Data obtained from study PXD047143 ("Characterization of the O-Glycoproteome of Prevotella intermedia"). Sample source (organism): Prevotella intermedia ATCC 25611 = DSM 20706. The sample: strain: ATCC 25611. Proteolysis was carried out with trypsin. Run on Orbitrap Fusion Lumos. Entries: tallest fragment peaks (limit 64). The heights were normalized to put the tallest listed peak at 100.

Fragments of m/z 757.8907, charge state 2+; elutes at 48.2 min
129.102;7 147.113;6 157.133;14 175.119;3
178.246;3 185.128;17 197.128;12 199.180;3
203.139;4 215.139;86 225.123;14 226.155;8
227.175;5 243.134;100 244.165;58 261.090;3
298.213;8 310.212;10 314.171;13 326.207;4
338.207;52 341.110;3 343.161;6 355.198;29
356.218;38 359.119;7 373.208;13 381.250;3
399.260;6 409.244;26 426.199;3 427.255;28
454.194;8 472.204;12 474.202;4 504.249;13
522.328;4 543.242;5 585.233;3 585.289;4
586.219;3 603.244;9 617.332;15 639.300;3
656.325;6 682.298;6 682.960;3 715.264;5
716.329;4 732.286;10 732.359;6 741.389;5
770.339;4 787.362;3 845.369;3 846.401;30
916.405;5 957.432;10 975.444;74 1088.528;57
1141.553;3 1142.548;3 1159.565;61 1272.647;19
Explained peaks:
147.113: y1
244.165: y2
373.208: y3
504.249: y4
617.332: y5
732.359: y6
846.401: y7
975.444: y8
1088.528: y9
1159.565: y10
1272.647: y11
243.134: b2
356.218: b3
427.255: b4
129.102: y1-H2O
226.155: y2-H2O
355.198: y3-H2O
957.432: y8-H2O
1141.553: y10-H2O
1142.548: y10-NH3
225.123: b2-H2O
338.207: b3-H2O
409.244: b4-H2O
522.328: b5-H2O
215.139: a2
399.260: a4
157.133: internal-LA-CO
185.128: internal-LA
199.180: internal-LL-CO
227.175: internal-LL
261.090: internal-ME
298.213: internal-LLA
314.171: internal-AIE
341.110: internal-END-H2O
343.161: internal-NDL
359.119: internal-END
472.204: internal-IEND
474.202: internal-NDLM
Likeliest peptide: ELLAIENDLMEPK, very strong, 99%
Modified residues: none
Molecular formula: C66H111N15O23S
Mass error: -1.9 ppm
Cleavages seen: 11 of 12
Precursor neutral mass: 1513.767 Da
Stretches of unproven order: E1-L2